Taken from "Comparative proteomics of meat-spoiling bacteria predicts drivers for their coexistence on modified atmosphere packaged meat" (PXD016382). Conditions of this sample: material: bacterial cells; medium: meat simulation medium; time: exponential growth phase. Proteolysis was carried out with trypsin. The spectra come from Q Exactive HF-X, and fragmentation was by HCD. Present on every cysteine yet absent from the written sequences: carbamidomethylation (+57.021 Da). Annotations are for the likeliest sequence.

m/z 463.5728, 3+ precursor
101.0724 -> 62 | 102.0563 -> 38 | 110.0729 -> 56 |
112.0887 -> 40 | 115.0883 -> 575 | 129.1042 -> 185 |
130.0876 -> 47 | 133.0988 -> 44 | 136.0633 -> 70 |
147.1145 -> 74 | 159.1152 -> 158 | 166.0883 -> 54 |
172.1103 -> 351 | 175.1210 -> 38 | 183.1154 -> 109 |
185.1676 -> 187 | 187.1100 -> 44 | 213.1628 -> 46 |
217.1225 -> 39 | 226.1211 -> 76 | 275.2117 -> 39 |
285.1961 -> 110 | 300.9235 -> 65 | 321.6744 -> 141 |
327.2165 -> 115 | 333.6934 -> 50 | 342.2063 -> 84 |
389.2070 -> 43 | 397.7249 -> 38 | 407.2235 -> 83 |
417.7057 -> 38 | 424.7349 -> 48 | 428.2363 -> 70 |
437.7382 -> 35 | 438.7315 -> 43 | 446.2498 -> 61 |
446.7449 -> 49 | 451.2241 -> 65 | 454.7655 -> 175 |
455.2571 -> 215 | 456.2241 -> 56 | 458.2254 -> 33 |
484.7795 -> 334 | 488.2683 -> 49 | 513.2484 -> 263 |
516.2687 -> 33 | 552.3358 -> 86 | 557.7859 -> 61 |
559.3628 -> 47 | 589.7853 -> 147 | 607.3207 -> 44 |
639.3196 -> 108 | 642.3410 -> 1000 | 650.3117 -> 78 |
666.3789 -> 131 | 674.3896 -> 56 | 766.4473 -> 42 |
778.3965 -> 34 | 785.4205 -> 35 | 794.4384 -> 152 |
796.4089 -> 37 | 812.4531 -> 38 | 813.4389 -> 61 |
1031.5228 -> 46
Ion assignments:
175.1210	y1 +R
456.2241	y4 +PN(-nh3)S
513.2484	y5 +G
650.3117	y6 +H
451.2241	y9++ +PGP
488.2683	b4
642.3410	b6 +PG
321.6744	b6++
438.7315	b8++ +PH
226.1211	int. APG
110.0729	imm H
112.0887	imm R-NH3
Peptide: RPYAPGPHGPN(-nh3)SR
Posterior probability: 70%
Other candidates: n/a
Neutral mass: 1387.697 Da